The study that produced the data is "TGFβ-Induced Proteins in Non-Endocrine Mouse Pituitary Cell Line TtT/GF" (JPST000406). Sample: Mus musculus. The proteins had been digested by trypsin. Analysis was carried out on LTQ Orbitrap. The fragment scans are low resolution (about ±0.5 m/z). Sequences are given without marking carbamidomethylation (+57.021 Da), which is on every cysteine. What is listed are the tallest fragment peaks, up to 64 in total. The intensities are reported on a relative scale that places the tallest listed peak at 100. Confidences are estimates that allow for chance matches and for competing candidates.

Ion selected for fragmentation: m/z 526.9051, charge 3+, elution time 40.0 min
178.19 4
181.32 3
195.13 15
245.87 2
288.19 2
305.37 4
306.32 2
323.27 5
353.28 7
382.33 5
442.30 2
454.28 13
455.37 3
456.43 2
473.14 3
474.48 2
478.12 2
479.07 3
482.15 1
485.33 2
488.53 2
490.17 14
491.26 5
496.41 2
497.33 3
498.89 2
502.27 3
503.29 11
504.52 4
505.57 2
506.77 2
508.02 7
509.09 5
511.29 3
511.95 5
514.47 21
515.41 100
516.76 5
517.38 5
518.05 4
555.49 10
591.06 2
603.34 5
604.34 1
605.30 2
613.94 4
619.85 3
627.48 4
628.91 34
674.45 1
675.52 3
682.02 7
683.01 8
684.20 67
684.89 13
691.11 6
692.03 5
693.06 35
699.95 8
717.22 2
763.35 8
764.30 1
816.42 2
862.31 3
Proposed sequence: GHQFSCVCLHGDR(+6) [99%]
Elemental formula: C58[13C]6H97N23O20S2
Monoisotopic mass: 1577.6923 Da
Error: +0.7 ppm
Share of listed intensity explained: 31%
From protein: ATP-dependent RNA helicase DDX1 (Ddx1, Q91VR5)
Taxon: Mus musculus
Order not fixed by the main ion series: G1-H2, C6-V7, G11-D12
Fragment ions: 195.13 is b2, 323.27 is b3, 353.28 is y3, 382.33 is y6 2+, 490.17 is y4, 491.26 is y4 isotope, 511.95 is y8 2+, 555.49 is y9 2+, 603.34 is y5, 604.34 is y5 isotope, 613.94 is b10 2+, 628.91 is y10 2+, 693.06 is y11 2+, 699.95 is b12 2+, 763.35 is y6, 764.30 is y6 isotope